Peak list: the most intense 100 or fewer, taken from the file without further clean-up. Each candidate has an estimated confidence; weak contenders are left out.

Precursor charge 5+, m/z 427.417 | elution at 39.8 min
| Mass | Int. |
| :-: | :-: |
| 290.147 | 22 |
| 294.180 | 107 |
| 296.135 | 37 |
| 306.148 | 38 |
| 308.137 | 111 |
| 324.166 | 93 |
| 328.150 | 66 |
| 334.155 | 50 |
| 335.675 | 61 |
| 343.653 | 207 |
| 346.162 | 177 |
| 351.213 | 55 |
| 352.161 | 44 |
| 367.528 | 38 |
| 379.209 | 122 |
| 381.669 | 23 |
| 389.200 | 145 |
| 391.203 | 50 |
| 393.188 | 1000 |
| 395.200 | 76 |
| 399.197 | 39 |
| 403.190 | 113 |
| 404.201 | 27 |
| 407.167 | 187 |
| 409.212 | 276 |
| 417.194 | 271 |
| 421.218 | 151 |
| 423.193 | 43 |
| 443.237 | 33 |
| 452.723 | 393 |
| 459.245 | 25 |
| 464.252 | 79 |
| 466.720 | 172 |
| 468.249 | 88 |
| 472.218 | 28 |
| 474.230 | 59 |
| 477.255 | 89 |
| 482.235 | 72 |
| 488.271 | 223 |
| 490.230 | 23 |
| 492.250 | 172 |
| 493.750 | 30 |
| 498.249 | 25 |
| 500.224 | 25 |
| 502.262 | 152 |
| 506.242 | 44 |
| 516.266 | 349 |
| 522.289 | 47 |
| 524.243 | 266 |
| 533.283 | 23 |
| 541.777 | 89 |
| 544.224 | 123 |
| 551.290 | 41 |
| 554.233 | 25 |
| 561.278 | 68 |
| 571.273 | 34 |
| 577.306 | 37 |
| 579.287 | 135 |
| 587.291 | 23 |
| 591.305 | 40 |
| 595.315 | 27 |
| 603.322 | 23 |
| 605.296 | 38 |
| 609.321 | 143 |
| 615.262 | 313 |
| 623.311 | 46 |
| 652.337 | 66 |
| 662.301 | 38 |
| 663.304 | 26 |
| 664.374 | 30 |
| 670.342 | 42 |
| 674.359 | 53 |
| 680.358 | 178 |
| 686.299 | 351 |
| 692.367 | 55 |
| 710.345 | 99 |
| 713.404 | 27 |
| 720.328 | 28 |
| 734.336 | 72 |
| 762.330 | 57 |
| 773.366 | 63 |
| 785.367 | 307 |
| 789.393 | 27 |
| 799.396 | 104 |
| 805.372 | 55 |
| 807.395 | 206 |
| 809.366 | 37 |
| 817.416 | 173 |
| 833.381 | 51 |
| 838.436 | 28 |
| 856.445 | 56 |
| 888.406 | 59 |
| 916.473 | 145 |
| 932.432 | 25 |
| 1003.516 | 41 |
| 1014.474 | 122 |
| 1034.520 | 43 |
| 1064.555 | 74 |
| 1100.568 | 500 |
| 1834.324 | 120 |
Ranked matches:
1. VAAHHPGDFTPSVHASLDKF (confidence 99%)
Chemical formula: C97H141N27O28 | Intensity explained: 44% | Bonds covered: 12 of 19 | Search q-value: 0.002 | Order not fixed by the main ion series: V1-H4, P6-G7, S12-V13, L17-D18, K19-F20
Peak annotations: b8 2+ (393.188), y10 (1100.568), b5 (516.266), b8 (785.367), a5 (488.271), int HPGD (407.167), y6 (680.358), int AHH (346.162), y7 (817.416), b9 2+ (466.720), y9 2+ (502.262), int PSVH (421.218), y5 (609.321), int PSVHAS (579.287), b4 (379.209), y2 (294.180), int SVH (324.166), int SVHA (395.200), b7 2+ (335.675), a4 (351.213), y4 (522.289), b7 (670.342), y9 (1003.516), y10 3+ (367.528), int HAS (296.135), y9-NH3 2+ (493.750), b9 (932.432)

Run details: Organism of origin: Camelus dromedarius. Recorded for this sample: run type: fraction series; material: supraoptic nucleus; setting: winter; extract: aqueous 2,5-dihydroxybenzoic acid extract, C18 HPLC fraction. Measurement was carried out with no protease digestion. Run on impact HD.